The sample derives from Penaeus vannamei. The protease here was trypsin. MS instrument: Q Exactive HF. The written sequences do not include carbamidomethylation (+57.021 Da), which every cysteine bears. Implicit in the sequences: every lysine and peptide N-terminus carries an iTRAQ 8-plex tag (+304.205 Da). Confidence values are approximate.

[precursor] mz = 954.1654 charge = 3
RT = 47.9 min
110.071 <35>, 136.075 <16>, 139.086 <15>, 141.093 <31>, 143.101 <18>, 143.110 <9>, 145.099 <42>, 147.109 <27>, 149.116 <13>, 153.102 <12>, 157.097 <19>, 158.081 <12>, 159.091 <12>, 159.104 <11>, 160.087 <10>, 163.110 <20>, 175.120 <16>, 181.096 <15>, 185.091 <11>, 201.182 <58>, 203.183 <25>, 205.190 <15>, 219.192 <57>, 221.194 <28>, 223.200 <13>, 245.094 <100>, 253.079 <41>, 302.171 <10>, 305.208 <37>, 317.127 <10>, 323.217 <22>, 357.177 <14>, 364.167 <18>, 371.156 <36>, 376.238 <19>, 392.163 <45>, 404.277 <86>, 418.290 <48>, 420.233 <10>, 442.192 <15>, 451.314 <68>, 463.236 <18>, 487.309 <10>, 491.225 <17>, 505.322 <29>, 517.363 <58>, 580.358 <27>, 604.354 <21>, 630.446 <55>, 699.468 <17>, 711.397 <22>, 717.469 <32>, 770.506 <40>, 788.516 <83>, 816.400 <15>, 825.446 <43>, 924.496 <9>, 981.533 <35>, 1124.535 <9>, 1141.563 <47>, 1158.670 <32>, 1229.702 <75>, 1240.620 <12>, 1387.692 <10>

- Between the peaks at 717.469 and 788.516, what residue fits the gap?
  The gap equals 71.047 and corresponds to alanine (A), which has a residue mass of 71.037.

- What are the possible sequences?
  VIISAPSADAPM(+15.99)FVCGVNMEK
Assignment confidence: 99%
Alternative assignments: -

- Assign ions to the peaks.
    245.094 int. PM(+15.99)
  404.277 b1
  788.516 b5
  1229.702 b10
  451.314 y1
  517.363 b2
  630.446 b3
  1141.563 y7
  392.163 int. PM(+15.99)F
  825.446 y4
  770.506 b5-H2O
  371.156 int. PSAD
  981.533 y6
  717.469 b4
  1158.670 b9
  580.358 y2
  711.397 y3
  157.097 int. GV
  699.468 b4-H2O
  442.192 int. PSADA
  816.400 y11^2+
  1240.620 y8
  185.091 int. PS
  317.127 int. VCG
  1387.692 y9
  924.496 y5
  1124.535 y7-NH3

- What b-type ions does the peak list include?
  b1, b2, b3, b4, b5, b9 and b10.

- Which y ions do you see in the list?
  y1, y2, y3, y4, y5, y6, y7, y8, y9 and y11.

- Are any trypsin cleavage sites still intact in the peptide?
  No, none.

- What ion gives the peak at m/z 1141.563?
  The peak at m/z 1141.563 comes from y7, that is, the last 7 residues (CGVNMEK), charge 1+.